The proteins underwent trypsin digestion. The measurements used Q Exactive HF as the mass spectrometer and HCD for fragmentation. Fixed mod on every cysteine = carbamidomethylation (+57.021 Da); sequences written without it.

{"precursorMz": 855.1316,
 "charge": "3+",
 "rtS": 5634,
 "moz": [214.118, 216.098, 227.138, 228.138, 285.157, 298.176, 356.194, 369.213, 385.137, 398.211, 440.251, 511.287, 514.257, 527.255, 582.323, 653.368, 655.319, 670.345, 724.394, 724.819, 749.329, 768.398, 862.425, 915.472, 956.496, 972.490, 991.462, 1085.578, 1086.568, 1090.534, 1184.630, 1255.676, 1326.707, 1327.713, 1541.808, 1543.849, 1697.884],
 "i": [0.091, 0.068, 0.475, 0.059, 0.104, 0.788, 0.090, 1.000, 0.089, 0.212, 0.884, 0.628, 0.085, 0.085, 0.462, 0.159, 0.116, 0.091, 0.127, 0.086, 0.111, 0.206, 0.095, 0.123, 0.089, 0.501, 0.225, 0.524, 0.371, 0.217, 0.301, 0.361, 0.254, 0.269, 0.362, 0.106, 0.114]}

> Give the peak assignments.
y4 at 398.211 | y5 +E at 527.255 | y6 +Q at 655.319 | y7 +L at 768.398 | y8 +F at 915.472 | y9 +G at 972.490 | y10 +L at 1085.578 | y11 +V at 1184.630 | y12 +A at 1255.676 | y13 +A at 1326.707 | y15 +SQ at 1541.808 | y17 +GV at 1697.884 | b2 +(ac)-AL at 227.138 | b3 +A at 298.176 | b4 +A at 369.213 | b5 +A at 440.251 | b6 +A at 511.287 | b7 +A at 582.323 | b8 +A at 653.368 | b9 +A at 724.394 | internal-AAA at 214.118 | internal-SQ at 216.098 | internal-AAAA at 285.157 | y13 iso1 at 1327.713

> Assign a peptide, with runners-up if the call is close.
(ac)-ALAAAAAAAAAGVSQAAVLGFLQEHGGK (99%)

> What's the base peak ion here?
Ion: b4. m/z: 369.213. Corresponds to the first 4 residues (ALAA), charge 1+.

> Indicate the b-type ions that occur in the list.
b2, b3, b4, b5, b6, b7, b8 and b9.

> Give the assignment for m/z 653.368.
The peak at m/z 653.368 comes from b8, that is, the first 8 residues (ALAAAAAA), charge 1+.